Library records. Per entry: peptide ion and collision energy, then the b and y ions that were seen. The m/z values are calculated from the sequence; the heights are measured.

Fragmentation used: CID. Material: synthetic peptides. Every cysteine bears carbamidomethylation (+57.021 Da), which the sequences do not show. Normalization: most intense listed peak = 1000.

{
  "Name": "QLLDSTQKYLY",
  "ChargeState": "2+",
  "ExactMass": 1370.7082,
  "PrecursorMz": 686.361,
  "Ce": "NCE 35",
  "mz_values": [242.150, 295.165, 355.234, 357.695, 451.735, 458.229, 470.261, 539.282, 557.293, 565.790, 586.324, 595.824, 622.332, 658.341, 714.382, 786.399, 815.430, 902.462, 914.494, 1017.489, 1077.557, 1130.573, 1190.642],
  "intensity_values": [30, 150, 60, 10, 40, 70, 40, 730, 30, 10, 60, 1000, 10, 70, 40, 70, 40, 70, 140, 110, 260, 90, 120],
  "assignment": ["b2", "y2", "b3", "y5++", "y7++", "y3", "b4", "b9++", "b5", "y9++", "y4", "b10++", "y10++", "b6", "y5", "b7", "y6", "y7", "b8", "y8", "b9", "y9", "b10"]
}

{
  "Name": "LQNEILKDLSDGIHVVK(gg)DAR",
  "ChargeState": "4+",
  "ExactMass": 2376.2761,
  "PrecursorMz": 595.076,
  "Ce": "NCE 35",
  "mz_values": [242.150, 246.156, 469.762, 477.766, 485.235, 526.304, 534.308, 554.815, 556.301, 559.305, 577.824, 603.321, 612.328, 631.690, 635.338, 655.844, 663.849, 674.704, 702.389, 711.404, 712.718, 720.391, 755.405, 769.900, 788.920, 801.458, 833.947, 887.989, 890.489, 938.517, 947.031, 954.525],
  "intensity_values": [40, 110, 40, 20, 20, 40, 20, 90, 60, 30, 30, 20, 40, 40, 30, 170, 20, 50, 40, 190, 1000, 20, 210, 110, 30, 30, 30, 30, 20, 10, 70, 10],
  "assignment": ["b2", "y2", "y7++", "b8++", "b4", "y8++", "b9++", "y9++", "y14+++", "b15+++", "b10++", "y4", "y10++", "y16+++", "b11++", "y11++", "b12++", "y17+++", "y5", "b6", "y18+++", "b13++", "y19+++", "y13++", "b14++", "y6", "y14++", "b16++", "y15++", "y7", "y16++", "b8"]
}

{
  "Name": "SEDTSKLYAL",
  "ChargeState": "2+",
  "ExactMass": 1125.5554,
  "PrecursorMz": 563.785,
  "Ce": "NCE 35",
  "mz_values": [203.139, 217.082, 332.109, 347.710, 366.202, 433.157, 455.748, 462.719, 479.286, 498.238, 520.189, 607.381, 648.284, 694.413, 761.368, 795.461, 910.488, 924.431, 995.468],
  "intensity_values": [350, 320, 140, 50, 140, 280, 20, 40, 140, 690, 190, 140, 170, 270, 290, 210, 910, 1000, 960],
  "assignment": ["y2", "b2", "b3", "y6++", "y3", "b4", "y8++", "b8++", "y4", "b9++", "b5", "y5", "b6", "y6", "b7", "y7", "y8", "b8", "b9"]
}

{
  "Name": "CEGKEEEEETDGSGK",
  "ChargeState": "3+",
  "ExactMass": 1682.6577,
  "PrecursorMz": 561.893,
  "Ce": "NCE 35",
  "mz_values": [204.134, 282.635, 290.081, 291.166, 347.102, 348.188, 367.145, 411.677, 431.666, 463.215, 475.197, 476.199, 496.187, 540.720, 564.262, 604.240, 605.241, 611.232, 668.746, 669.289, 693.305, 697.799, 733.282, 762.321, 769.283, 822.348, 862.325, 951.390, 991.367, 1080.433],
  "intensity_values": [40, 70, 210, 50, 50, 490, 90, 20, 310, 240, 30, 30, 310, 210, 20, 30, 40, 130, 210, 100, 490, 1000, 170, 140, 70, 320, 150, 60, 110, 10],
  "assignment": ["y2", "y6++", "b2", "y3", "b3", "y4", "b6++", "y8++", "b7++", "y5", "b4", "y9++", "b8++", "y10++", "y6", "b5", "y11++", "b10++", "b11++", "y12++", "y7", "y13++", "b6", "y14++", "b14++", "y8", "b7", "y9", "b8", "y10"]
}

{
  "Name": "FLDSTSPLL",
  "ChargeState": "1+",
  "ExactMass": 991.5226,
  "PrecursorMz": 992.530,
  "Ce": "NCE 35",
  "mz_values": [342.239, 376.187, 429.271, 463.219, 530.318, 564.266, 617.350, 651.298, 732.377, 748.351, 861.435],
  "intensity_values": [380, 70, 320, 250, 80, 50, 70, 1000, 180, 100, 960],
  "assignment": ["y3", "b3", "y4", "b4", "y5", "b5", "y6", "b6", "y7", "b7", "b8"]
}

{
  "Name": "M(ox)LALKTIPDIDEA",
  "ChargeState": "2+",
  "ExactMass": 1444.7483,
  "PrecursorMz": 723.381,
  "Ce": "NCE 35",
  "mz_values": [219.098, 332.164, 334.124, 445.248, 447.209, 500.281, 556.823, 557.803, 562.235, 573.343, 593.322, 614.336, 649.864, 659.288, 674.391, 678.858, 772.372, 787.475, 873.420, 884.527, 999.554, 1001.515, 1112.638, 1114.599, 1227.665],
  "intensity_values": [10, 30, 40, 50, 20, 20, 40, 30, 20, 30, 10, 140, 40, 910, 50, 350, 40, 1000, 40, 40, 60, 50, 240, 40, 130],
  "assignment": ["y2", "b3", "y3", "b4", "y4", "b9++", "b10++", "y10++", "y5", "b5", "y11++", "b11++", "y12++", "y6", "b6", "b12++", "y7", "b7", "y8", "b8", "b9", "y9", "b10", "y10", "b11"]
}